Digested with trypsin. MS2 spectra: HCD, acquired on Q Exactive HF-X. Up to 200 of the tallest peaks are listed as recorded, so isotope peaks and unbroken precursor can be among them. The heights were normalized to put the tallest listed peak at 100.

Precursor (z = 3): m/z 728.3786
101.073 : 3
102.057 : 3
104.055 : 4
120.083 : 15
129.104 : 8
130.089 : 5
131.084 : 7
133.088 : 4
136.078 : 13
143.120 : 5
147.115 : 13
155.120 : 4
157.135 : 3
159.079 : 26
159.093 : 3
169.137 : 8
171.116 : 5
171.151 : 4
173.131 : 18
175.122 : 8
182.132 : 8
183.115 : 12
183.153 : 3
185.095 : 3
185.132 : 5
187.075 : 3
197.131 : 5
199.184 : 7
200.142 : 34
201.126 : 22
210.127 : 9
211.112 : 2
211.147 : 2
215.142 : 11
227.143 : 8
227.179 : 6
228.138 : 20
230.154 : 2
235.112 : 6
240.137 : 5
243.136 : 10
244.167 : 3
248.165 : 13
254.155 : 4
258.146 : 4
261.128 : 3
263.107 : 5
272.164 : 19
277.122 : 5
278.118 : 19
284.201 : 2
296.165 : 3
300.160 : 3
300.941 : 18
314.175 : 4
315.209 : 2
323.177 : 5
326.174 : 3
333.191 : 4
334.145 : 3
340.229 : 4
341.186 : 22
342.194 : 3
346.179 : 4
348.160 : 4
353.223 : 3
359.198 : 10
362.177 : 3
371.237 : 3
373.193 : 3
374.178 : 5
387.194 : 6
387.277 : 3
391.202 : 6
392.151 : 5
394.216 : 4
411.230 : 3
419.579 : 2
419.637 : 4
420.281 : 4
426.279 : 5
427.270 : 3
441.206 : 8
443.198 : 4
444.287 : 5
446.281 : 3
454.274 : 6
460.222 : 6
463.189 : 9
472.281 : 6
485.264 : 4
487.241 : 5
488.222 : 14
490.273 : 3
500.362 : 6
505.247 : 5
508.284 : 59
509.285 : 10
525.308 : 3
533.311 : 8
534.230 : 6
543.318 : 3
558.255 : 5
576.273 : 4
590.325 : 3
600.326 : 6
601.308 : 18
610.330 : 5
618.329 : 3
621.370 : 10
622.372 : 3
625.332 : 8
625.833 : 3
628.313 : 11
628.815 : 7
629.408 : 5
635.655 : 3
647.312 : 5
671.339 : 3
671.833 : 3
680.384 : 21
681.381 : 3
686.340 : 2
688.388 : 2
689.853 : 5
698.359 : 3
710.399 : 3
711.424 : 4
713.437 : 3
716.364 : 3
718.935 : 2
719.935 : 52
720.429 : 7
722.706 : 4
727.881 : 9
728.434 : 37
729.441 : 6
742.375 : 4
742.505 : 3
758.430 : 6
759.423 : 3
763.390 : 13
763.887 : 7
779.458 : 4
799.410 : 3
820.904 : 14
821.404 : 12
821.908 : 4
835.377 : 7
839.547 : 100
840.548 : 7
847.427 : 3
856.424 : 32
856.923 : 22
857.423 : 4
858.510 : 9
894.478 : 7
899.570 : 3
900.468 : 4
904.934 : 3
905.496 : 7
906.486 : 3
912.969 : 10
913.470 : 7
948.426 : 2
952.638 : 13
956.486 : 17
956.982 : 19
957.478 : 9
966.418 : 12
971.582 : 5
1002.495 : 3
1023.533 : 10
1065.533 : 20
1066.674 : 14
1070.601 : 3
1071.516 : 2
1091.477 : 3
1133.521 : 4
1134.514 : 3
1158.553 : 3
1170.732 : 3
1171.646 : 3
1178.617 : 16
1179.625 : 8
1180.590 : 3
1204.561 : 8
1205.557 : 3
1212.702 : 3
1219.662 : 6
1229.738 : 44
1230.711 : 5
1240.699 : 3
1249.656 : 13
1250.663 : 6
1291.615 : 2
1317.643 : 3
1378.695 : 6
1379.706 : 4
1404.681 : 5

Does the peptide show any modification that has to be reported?
Yes. Modification entry: carbamidomethylation on C12.

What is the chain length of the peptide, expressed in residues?
19 residues.

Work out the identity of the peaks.
147.115 (y1), 248.165 (y2), 411.230 (y3), 508.284 (y4), 621.370 (y5), 758.430 (y6), 905.496 (y7), 1065.533 (y8), 1178.617 (y9), 1249.656 (y10), 625.332 (y10++), 1378.695 (y11), 689.853 (y11++), 763.390 (y12++), 820.904 (y13++), 856.424 (y14++), 912.969 (y15++), 956.486 (y16++), 159.079 (b2), 272.164 (b3), 359.198 (b4), 472.281 (b5), 543.318 (b6), 129.104 (y1-H2O), 130.089 (y1-NH3), 230.154 (y2-H2O), 490.273 (y4-H2O), 254.155 (b3-H2O), 341.186 (b4-H2O), 454.274 (b5-H2O), 525.308 (b6-H2O), 131.084 (a2), 244.167 (a3), 444.287 (a5), 722.706 (precursor-NH3+++), 296.165 (internal EAL-H2O), 300.160 (internal LAD), 314.175 (internal EAL), 334.145 (internal ADF), 348.160 (internal FEA), 362.177 (internal PYT), 371.237 (internal GLSL), 387.194 (internal SLAD), 392.151 (internal DFE), 463.189 (internal ADFE), 558.255 (internal LC[Carbamidomethyl]FH), 102.057 (E immonium), 120.083 (F immonium), 136.078 (Y immonium), 509.285 (y4 isotope), 622.372 (y5 isotope), 625.833 (y10++ isotope), 763.887 (y12++ isotope), 821.404 (y13++ isotope), 821.908 (y13++ 2nd isotope), 856.923 (y14++ isotope), 857.423 (y14++ 2nd isotope), 913.470 (y15++ isotope), 956.982 (y16++ isotope), 957.478 (y16++ 2nd isotope), 1179.625 (y9 isotope), 1250.663 (y10 isotope), 1379.706 (y11 isotope)

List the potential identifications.
  TGLSLADFEALC[Carbamidomethyl]FHLPYTK (confidence 0.99)

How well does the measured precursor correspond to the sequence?
The theoretical value, m/z 728.3662, yields a relative error of +17.0 ppm.